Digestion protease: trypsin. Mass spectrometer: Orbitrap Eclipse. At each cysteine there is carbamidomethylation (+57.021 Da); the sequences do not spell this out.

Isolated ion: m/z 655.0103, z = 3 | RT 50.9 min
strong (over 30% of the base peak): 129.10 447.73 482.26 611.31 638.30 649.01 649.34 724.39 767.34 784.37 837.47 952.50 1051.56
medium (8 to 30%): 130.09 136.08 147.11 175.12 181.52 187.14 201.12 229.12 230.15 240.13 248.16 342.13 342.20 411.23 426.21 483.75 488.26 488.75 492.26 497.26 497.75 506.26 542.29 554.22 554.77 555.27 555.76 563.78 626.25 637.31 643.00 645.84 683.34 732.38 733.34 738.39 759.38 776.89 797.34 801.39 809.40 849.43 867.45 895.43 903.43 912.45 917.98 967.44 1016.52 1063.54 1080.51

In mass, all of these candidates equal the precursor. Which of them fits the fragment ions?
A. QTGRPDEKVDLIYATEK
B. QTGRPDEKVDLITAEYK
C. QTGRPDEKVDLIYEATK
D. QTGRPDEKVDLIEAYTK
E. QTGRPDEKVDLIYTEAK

The answer is QTGRPDEKVDLIEAYTK, option D. A count of matched b and y ions gives 12 for A, 12 for B, 13 for C, 16 for D and 12 for E.

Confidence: 99%
Assigned peaks:
129.10: y1-H2O
130.09: y1-NH3
136.08: imm(Y)
147.11: y1
201.12: int. DL-CO
229.12: int. DL
230.15: y2-H2O
248.16: y2
342.20: int. DLI
411.23: y3
426.21: b4-NH3
447.73: b8-H2O^2
482.26: y4
497.26: b9-H2O^2
497.75: b9-NH3^2
506.26: b9^2
554.77: b10-H2O^2
555.27: b10-NH3^2
563.78: b10^2
611.31: y5
637.31: b6-H2O
638.30: b6-NH3
645.84: y11-H2O^2
649.01: precursor-H2O^3
649.34: precursor-NH3^3
724.39: y6
732.38: b13-H2O^2
767.34: b7-NH3
776.89: b14^2
784.37: b7
837.47: y7
849.43: b15-H2O^2
867.45: y15^2
895.43: b8-NH3
912.45: b8
917.98: y16^2
952.50: y8
1051.56: y9